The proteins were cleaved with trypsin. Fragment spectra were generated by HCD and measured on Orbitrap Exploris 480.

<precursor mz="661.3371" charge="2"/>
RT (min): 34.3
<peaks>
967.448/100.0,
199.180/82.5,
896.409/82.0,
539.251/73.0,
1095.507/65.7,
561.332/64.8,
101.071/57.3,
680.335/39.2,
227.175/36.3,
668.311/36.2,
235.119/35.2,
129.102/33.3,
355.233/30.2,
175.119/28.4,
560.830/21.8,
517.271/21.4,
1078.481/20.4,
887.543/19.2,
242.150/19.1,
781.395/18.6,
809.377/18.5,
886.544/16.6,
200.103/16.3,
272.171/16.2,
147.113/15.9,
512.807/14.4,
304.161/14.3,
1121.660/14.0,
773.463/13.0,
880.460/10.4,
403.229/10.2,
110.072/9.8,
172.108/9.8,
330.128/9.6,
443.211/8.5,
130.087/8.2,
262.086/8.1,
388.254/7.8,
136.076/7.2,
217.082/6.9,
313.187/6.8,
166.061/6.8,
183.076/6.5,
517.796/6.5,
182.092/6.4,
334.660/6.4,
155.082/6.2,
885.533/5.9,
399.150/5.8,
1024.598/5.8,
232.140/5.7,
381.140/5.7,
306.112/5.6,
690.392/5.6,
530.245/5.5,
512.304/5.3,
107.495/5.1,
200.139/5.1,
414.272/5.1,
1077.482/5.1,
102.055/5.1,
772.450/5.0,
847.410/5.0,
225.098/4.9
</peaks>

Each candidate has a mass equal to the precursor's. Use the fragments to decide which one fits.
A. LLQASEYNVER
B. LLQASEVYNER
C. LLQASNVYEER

Answer A: LLQASEYNVER. Matched ions (b and y): 11 for A, 9 for B and 8 for C.

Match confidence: 90%
Matched peaks: 175.119: y1+, 304.161: y2+, 403.229: y3+, 517.271: y4+, 680.335: y5+, 809.377: y6+, 896.409: y7+, 967.448: y8+, 1095.507: y9+, 227.175: b2+, 355.233: b3+, 1078.481: y9-NH3+, 539.251: y9-H2O++, 199.180: a2+, 172.108: internal QA-CO, 200.103: internal QA, 217.082: internal SE, 242.150: internal LQ, 313.187: internal LQA, 101.071: Q immonium, 102.055: E immonium, 136.076: Y immonium